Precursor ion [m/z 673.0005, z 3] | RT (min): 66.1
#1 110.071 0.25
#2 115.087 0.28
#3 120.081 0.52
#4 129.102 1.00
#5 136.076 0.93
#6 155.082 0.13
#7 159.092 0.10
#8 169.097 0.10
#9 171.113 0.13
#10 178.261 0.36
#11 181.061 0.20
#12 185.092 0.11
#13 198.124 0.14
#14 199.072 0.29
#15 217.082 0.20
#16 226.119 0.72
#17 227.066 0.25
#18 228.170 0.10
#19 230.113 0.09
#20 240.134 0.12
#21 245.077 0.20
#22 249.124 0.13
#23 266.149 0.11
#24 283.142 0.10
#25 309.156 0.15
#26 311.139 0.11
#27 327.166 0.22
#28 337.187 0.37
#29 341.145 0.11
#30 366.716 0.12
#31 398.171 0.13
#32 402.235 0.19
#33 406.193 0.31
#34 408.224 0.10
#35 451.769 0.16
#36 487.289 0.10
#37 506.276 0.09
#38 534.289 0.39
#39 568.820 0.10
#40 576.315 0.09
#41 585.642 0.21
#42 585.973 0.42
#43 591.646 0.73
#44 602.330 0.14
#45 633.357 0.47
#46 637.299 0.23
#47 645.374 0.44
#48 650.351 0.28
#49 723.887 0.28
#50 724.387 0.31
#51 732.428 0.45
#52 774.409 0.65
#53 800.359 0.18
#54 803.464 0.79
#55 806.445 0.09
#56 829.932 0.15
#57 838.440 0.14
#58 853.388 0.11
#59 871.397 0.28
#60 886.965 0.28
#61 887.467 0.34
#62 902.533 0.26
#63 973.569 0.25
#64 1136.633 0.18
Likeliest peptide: EDPQTFYYAVAVVKKDSG (prob. 99%)
Mods: none; Error: -2.2 ppm; Explained intensity: 68%; Cleavages seen: 13 of 17; Observed mass: 2015.980 Da; Order not shown by the fragments: E1-D2, K15-G18
Assignments:
#1 110.071 0.25 = none
#2 115.087 0.28 = none
#3 120.081 0.52 = imm F
#4 129.102 1.00 = none
#5 136.076 0.93 = imm Y
#6 155.082 0.13 = none
#7 159.092 0.10 = none
#8 169.097 0.10 = none
#9 171.113 0.13 = int(AV)
#10 178.261 0.36 = none
#11 181.061 0.20 = none
#12 185.092 0.11 = none
#13 198.124 0.14 = int(PQ-CO)
#14 199.072 0.29 = none
#15 217.082 0.20 = a2
#16 226.119 0.72 = int(PQ)
#17 227.066 0.25 = b2-H2O
#18 228.170 0.10 = int(VK)
#19 230.113 0.09 = int(QT)
#20 240.134 0.12 = none
#21 245.077 0.20 = b2
#22 249.124 0.13 = int(TF)
#23 266.149 0.11 = none
#24 283.142 0.10 = int(FY-CO)
#25 309.156 0.15 = int(PQT-H2O)
#26 311.139 0.11 = int(FY)
#27 327.166 0.22 = int(PQT)
#28 337.187 0.37 = none
#29 341.145 0.11 = int(DPQ)
#30 366.716 0.12 = y7^2
#31 398.171 0.13 = int(YYA)
#32 402.235 0.19 = y8^2
#33 406.193 0.31 = y4
#34 408.224 0.10 = none
#35 451.769 0.16 = y9^2
#36 487.289 0.10 = y10^2
#37 506.276 0.09 = none
#38 534.289 0.39 = y5
#39 568.820 0.10 = y11^2
#40 576.315 0.09 = none
#41 585.642 0.21 = none
#42 585.973 0.42 = none
#43 591.646 0.73 = y16^3
#44 602.330 0.14 = none
#45 633.357 0.47 = y6
#46 637.299 0.23 = int(PQTFY)
#47 645.374 0.44 = none
#48 650.351 0.28 = y12^2
#49 723.887 0.28 = y13^2
#50 724.387 0.31 = y13^2 iso1
#51 732.428 0.45 = y7
#52 774.409 0.65 = y14^2
#53 800.359 0.18 = int(PQTFYY)
#54 803.464 0.79 = y8
#55 806.445 0.09 = none
#56 829.932 0.15 = y15-NH3^2
#57 838.440 0.14 = y15^2
#58 853.388 0.11 = none
#59 871.397 0.28 = none
#60 886.965 0.28 = y16^2
#61 887.467 0.34 = y16^2 iso1
#62 902.533 0.26 = y9
#63 973.569 0.25 = y10
#64 1136.633 0.18 = y11

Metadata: This sample is of Homo sapiens origin. Experimental condition: material: brain tumor tissue; clinical group: medulloblastoma; extract: HLA class II immunoprecipitation (Tü39 and L243). These are peptides measured without any protease digest. Instrument: Orbitrap Fusion Lumos (fragmentation by HCD).